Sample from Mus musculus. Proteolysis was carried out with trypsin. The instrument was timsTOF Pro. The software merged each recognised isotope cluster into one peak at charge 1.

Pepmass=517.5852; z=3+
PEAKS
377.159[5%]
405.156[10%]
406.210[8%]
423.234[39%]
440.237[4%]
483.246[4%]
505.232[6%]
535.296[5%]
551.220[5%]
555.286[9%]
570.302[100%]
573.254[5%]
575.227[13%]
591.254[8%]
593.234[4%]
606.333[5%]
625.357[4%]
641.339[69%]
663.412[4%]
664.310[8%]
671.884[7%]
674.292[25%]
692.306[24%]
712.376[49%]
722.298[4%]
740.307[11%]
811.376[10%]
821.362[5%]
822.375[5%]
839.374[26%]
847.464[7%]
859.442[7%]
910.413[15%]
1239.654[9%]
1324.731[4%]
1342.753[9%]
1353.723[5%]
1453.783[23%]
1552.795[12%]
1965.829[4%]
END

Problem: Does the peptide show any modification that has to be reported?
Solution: Yes, this peptide has carbamidomethylation on C4.

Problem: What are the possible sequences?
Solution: VPFC(cam)STFAAFFTR
ID confidence: high, 98%

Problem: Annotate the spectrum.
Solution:
int. PFC(cam)	405.16
y3-NH3	406.21
y3	423.23
y4	570.30
b5	591.25
int. PFC(cam)ST	593.23
y5	641.34
a6	664.31
b6-H2O	674.29
b6	692.31
y6	712.38
int. PFC(cam)STF	740.31
a7	811.38
b7-H2O	821.36
b7	839.37
y7	859.44
b8	910.41

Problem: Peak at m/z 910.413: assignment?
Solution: m/z 910.413 corresponds to b8, i.e. the first 8 residues (VPFCSTFA), charge 1+.

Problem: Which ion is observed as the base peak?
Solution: At m/z 570.302 the ion is y4, which denotes the last 4 residues (FFTR), charge 1+.

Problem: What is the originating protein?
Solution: Transketolase (Tkt, P40142), residues 383 to 395.